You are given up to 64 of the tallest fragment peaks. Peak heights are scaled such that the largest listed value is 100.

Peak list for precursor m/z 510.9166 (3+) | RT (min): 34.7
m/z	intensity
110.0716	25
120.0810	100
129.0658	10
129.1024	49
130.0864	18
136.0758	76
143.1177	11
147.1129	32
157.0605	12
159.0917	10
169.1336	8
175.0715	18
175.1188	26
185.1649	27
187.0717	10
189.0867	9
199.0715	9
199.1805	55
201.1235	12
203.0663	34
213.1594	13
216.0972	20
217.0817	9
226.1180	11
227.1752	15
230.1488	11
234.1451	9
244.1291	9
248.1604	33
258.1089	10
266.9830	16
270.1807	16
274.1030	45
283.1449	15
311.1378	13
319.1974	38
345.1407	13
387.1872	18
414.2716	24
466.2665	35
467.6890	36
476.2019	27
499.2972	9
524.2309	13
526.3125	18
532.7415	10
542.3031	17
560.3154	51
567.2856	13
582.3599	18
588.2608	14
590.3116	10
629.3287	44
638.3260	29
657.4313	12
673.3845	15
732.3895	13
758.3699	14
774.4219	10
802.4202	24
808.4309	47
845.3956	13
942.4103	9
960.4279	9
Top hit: LISDAADSEYFATK
Confidence: 0.99
PTMs: none; Elemental formula: C68H103N15O25; Share of listed intensity explained: 46%; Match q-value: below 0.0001; Precursor neutral mass: 1529.728 Da; Residues whose order the peaks leave open: S3-A6
Interpreted peaks: 120.0810: F immonium; 129.1024: y1-H2O; 130.0864: y1-NH3; 136.0758: Y immonium; 147.1129: y1; 199.1805: a2; 227.1752: b2; 230.1488: y2-H2O; 248.1604: y2; 258.1089: internal DAA; 274.1030: internal SDA; 319.1974: y3; 345.1407: internal SDAA; 387.1872: internal ISDA; 466.2665: y4; 629.3287: y5; 758.3699: y6; 845.3956: y7; 942.4103: y8-H2O; 960.4279: y8

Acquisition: Protein digestion was performed with trypsin. Data were collected with HCD fragmentation on Q Exactive HF.